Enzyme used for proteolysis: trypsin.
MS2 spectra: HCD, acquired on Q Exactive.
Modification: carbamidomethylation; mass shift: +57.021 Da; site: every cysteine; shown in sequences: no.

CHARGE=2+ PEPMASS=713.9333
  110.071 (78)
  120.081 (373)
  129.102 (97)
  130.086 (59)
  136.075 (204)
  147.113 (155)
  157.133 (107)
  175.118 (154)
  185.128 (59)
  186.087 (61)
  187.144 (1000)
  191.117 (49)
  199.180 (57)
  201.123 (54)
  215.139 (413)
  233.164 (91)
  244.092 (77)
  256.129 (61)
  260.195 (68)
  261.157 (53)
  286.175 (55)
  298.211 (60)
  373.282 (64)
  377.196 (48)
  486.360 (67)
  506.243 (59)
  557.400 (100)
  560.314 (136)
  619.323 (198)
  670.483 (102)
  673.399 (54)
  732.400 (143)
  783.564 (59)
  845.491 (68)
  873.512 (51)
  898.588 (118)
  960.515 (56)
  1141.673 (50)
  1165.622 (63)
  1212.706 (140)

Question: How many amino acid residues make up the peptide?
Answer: It contains 13 residues.

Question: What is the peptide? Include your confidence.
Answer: TLANEDLIALLLK 0.99

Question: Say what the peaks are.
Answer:
- 129.102: y1-H2O
- 130.086: y1-NH3
- 147.113: y1
- 157.133: internal LA-CO
- 185.128: internal LA
- 186.087: internal AN
- 187.144: a2
- 215.139: b2
- 244.092: internal NE
- 260.195: y2
- 286.175: b3
- 298.211: internal LIA
- 373.282: y3
- 486.360: y4
- 557.400: y5
- 670.483: y6
- 783.564: y7
- 898.588: y8
- 1141.673: y10
- 1212.706: y11

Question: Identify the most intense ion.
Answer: m/z 187.144 = a2; the first 2 residues (TL), charge 1+, minus CO.